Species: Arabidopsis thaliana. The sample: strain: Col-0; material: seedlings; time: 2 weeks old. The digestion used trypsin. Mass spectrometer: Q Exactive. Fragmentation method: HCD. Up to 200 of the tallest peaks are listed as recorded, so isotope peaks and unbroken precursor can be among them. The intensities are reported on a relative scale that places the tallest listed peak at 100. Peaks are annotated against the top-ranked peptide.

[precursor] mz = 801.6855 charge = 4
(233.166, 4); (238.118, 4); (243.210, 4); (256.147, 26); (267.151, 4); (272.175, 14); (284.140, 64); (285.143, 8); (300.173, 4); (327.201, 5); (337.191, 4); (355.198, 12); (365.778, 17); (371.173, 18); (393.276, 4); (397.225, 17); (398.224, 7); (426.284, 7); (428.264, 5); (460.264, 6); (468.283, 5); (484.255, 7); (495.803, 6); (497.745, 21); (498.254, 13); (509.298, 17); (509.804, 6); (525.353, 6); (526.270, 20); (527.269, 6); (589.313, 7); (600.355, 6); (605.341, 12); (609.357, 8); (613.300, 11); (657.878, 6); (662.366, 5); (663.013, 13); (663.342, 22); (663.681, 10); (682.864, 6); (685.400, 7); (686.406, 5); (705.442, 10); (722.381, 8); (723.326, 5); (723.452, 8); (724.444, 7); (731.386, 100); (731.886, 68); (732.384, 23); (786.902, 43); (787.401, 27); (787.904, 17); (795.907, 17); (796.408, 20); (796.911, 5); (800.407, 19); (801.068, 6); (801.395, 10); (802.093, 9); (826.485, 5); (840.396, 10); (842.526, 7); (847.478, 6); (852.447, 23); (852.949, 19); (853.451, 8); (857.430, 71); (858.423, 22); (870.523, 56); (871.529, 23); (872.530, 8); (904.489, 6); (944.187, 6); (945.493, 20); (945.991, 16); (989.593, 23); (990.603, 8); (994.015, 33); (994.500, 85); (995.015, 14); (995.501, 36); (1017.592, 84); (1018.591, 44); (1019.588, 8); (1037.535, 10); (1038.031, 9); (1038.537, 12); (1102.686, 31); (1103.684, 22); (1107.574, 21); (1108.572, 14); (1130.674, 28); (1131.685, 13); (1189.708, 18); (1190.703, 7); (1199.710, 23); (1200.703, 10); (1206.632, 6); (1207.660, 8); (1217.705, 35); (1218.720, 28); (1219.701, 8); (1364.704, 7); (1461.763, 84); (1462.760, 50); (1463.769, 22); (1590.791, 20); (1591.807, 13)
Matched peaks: 272.175 (y2) | 589.313 (y5) | 857.430 (y8) | 994.500 (y9) | 497.745 (y9^2+) | 1107.574 (y10) | 1206.632 (y11) | 1364.704 (y13) | 682.864 (y13^2+) | 1461.763 (y14) | 731.386 (y14^2+) | 1590.791 (y15) | 795.907 (y15^2+) | 852.447 (y16^2+) | 945.493 (y17^2+) | 994.015 (y18^2+) | 663.013 (y18^3+) | 1037.535 (y19^2+) | 426.284 (b4) | 525.353 (b5) | 723.452 (b7) | 870.523 (b8) | 1017.592 (b9) | 509.298 (b9^2+) | 1130.674 (b10) | 1217.705 (b11) | 609.357 (b11^2+) | 657.878 (b12^2+) | 840.396 (y8-17) | 722.381 (y14-18^2+) | 786.902 (y15-18^2+) | 705.442 (b7-18) | 1199.710 (b11-18) | 600.355 (b11-18^2+) | 842.526 (a8) | 989.593 (a9) | 1102.686 (a10) | 1189.708 (a11) | 256.147 (internal PW-28) | 284.140 (internal PW) | 300.173 (internal WI) | 355.198 (internal PGTV) | 371.173 (internal SPW) | 397.225 (internal PWI) | 468.283 (internal PGTVI) | 484.255 (internal ISPW) | 526.270 (internal PWIE) | 605.341 (internal PGTVIH) | 285.143 (internal PW 13C) | 398.224 (internal PWI 13C) | 509.804 (b9^2+ 13C) | 527.269 (internal PWIE 13C) | 663.342 (y18^3+ 13C) | 663.681 (y18^3+ 13C2) | 731.886 (y14^2+ 13C) | 732.384 (y14^2+ 13C2) | 787.401 (y15-18^2+ 13C) | 787.904 (y15-18^2+ 13C2) | 796.408 (y15^2+ 13C) | 796.911 (y15^2+ 13C2) | 852.949 (y16^2+ 13C) | 853.451 (y16^2+ 13C2) | 871.529 (b8 13C) | 872.530 (b8 13C2) | 945.991 (y17^2+ 13C) | 990.603 (a9 13C) | 995.501 (y9 13C) | 1018.591 (b9 13C) | 1019.588 (b9 13C2) | 1038.031 (y19^2+ 13C) | 1038.537 (y19^2+ 13C2) | 1103.684 (a10 13C) | 1108.572 (y10 13C) | 1131.685 (b10 13C) | 1190.703 (a11 13C) | 1462.760 (y14 13C) | 1463.769 (y14 13C2) | 1591.807 (y15 13C)
Best candidate: LGVRVPTFFISPWIEPGTVIHGPNGPYPR, 50%; LGVRVPTFFISPWIEPGTVLHGPNGPYPR, 50%
These differ only by I and L, which have the same mass.